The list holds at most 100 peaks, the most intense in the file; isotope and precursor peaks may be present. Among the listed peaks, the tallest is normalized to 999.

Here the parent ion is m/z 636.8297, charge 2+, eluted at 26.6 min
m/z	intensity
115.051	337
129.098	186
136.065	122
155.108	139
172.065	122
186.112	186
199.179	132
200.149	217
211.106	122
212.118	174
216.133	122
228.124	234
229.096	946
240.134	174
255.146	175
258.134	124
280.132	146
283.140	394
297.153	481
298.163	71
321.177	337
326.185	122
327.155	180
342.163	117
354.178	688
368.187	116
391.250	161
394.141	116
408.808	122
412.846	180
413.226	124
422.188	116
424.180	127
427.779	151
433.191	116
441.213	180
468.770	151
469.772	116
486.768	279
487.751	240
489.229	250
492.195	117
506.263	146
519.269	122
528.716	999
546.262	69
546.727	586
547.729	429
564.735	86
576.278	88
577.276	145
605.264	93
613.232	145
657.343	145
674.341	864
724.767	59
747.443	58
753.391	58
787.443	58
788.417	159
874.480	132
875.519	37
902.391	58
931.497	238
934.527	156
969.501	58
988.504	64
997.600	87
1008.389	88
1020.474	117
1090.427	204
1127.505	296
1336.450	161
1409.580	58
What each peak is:
y3 +SSK 321.177
y5 +NA 506.263
y7 +PA 674.341
y8 +L 787.443
y9 +S 874.480
y10 +G 931.497
b2 +GG 115.051
b3 +N 229.096
y2-H2O 216.133
y5-NH3 489.229
int(PANAS) 441.213
Rank 1: GGNLGSLPANASSK - 99%
Theoretical neutral mass: 1271.6470 Da | Intensity explained: 24% | Bonds covered: 8 of 13 | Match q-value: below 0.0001 | From protein: 3-oxoacyl-(Acyl-carrier-protein) synthase (Cgl0836, Q8NS46) | Location: 1829-1842 | Organism: Corynebacterium glutamicum | Precursor neutral mass: 1271.645 Da | Order taken from the database: P8-A9, N10-A11, S12-K14

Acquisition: The analysed material came from Corynebacterium glutamicum ATCC 13032. The sample: strain: ATCC 13032; genotype: wild type; material: cells; medium: glucose minimal medium; time: late exponential phase; treatment: regular iron; dose: 36 µM iron. Protease used: trypsin. The mass spectrometer used for acquisition was TripleTOF 6600.